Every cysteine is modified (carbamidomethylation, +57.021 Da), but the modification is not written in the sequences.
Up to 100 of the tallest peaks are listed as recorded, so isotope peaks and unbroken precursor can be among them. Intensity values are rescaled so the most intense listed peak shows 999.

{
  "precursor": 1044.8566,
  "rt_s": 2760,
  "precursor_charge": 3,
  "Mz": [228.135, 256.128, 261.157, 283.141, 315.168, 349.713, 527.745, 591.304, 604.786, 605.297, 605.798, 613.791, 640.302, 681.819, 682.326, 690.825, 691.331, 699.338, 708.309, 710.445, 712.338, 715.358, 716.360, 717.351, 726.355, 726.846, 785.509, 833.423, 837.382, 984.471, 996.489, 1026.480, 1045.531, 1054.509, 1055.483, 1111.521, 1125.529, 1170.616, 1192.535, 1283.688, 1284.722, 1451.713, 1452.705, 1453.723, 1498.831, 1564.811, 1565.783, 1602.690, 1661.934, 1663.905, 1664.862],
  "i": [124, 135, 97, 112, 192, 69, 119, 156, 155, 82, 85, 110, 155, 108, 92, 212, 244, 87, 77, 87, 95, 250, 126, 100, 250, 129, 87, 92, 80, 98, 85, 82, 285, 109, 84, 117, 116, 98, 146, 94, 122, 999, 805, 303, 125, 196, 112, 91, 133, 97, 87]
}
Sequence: ENYKDYIQATATAVLPMLNYELSDEIK, highly likely
Modified residues: none; Elemental formula: C140H218N32O47S; Share of listed intensity explained: 50%; Cleavages seen: 8 of 26; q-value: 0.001; Order not shown by the fragments: E1-Q8, A11-V14, P16-N19, E21-L22, S23-K27
Labelled peaks:
| m/z | ion |
|---|---|
| 1451.71 | y12 |
| 1452.71 | y12+i |
| 726.36 | y12^2 |
| 691.33 | b12-NH3^2 |
| 690.83 | b12-H2O^2 |
| 1564.81 | y13 |
| 591.30 | y5 |
| 640.30 | b11-H2O^2 |
| 604.79 | b10-H2O^2 |
| 726.85 | b13-NH3^2 |
| 228.14 | int LN |
| 527.75 | b8^2 |
| 1125.53 | b9 |
| 613.79 | b10^2 |
| 717.35 | y12-H2O^2 |
| 833.42 | y7 |
| 996.49 | y8 |

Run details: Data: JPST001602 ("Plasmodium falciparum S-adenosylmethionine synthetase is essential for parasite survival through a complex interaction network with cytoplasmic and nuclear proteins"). Biotin labelling (50 µM); streptavidin bead enrichment; SP3 tryptic digestion; nanoLC on HSS-T3 C18 with a 40-min gradient; Orbitrap Exploris 480 positive-mode DDA Top10; label-free quantification in MaxQuant; three technical replicates. Protein cleavage by trypsin. How were the ions fragmented? By HCD.